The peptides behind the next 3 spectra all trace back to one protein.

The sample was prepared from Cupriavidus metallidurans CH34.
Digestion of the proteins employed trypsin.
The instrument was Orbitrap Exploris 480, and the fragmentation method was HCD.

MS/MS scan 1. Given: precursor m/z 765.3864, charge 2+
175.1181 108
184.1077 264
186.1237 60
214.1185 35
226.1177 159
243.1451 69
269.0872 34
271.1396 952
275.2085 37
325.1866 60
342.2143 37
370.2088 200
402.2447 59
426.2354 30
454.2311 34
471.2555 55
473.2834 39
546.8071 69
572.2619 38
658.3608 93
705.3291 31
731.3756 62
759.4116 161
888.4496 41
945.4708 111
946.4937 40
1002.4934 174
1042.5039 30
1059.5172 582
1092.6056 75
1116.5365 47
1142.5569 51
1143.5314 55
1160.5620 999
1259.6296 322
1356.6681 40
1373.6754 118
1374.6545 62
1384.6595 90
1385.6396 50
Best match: [Carbamidomethyl]-VNVTGGGETGQAGAVR - 0.85
Matched peaks:
- y1, 175.1181
- internal-NV-CO, 186.1237
- internal-NV, 214.1185
- a2, 243.1451
- b2, 271.1396
- a3, 342.2143
- b3, 370.2088
- y4, 402.2447
- b4-NH3, 454.2311
- b4, 471.2555
- y5, 473.2834
- y7, 658.3608
- y8, 759.4116
- y9, 888.4496
- y10, 945.4708
- y11, 1002.4934
- y12, 1059.5172
- y13-H2O, 1142.5569
- y13-NH3, 1143.5314
- y13, 1160.5620
- y14, 1259.6296
- y15, 1373.6754

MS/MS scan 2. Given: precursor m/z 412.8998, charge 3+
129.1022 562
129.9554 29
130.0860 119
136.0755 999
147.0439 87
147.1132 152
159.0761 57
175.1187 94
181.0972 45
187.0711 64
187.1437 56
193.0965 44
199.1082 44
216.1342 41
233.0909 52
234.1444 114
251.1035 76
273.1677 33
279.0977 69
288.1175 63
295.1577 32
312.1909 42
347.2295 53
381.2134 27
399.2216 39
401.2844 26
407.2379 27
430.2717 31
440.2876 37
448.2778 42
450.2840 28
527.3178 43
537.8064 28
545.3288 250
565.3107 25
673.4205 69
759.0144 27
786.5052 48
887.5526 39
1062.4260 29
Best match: YDATLKPTLSK - 0.99
Matched peaks:
- y1-H2O, 129.1022
- y1-NH3, 130.0860
- immonium Y, 136.0755
- y1, 147.1132
- internal-DA-CO, 159.0761
- internal-PT-H2O, 181.0972
- internal-DA, 187.0711
- internal-PT, 199.1082
- y2-H2O, 216.1342
- y2, 234.1444
- a2, 251.1035
- y5(2+), 273.1677
- b2, 279.0977
- internal-DAT, 288.1175
- internal-PTL, 312.1909
- y3, 347.2295
- internal-PTLS, 399.2216
- y4-H2O, 430.2717
- internal-TLKP, 440.2876
- y4, 448.2778
- y5-H2O, 527.3178
- y5, 545.3288
- y6, 673.4205
- y7, 786.5052
- y8, 887.5526

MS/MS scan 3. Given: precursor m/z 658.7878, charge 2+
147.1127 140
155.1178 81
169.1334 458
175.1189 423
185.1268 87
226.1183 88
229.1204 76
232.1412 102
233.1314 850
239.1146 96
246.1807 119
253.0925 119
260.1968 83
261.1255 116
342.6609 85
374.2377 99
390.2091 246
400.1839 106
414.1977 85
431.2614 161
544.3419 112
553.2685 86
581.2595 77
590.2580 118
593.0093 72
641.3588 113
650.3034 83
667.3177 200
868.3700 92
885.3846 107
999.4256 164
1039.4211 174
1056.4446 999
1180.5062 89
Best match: M[Oxidation]IGNW[Dioxidation]NYGTGR - 0.90
Matched peaks:
- y1, 175.1189
- y2, 232.1412
- a2, 233.1314
- b2, 261.1255
- y4, 390.2091
- y5, 553.2685
- y6, 667.3177
- y7-NH3, 868.3700
- y7, 885.3846
- y8, 999.4256
- y9-NH3, 1039.4211
- y9, 1056.4446

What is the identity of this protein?
Small ribosomal subunit protein uS9 (rpsI, Q1LRC9).

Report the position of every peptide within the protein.
MIGNWNYGTGR (1-11), VNVTGGGETGQAGAVR (65-80), YDATLKPTLSK (90-100).

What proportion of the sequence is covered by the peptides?
38 of 130 residues covered (29%).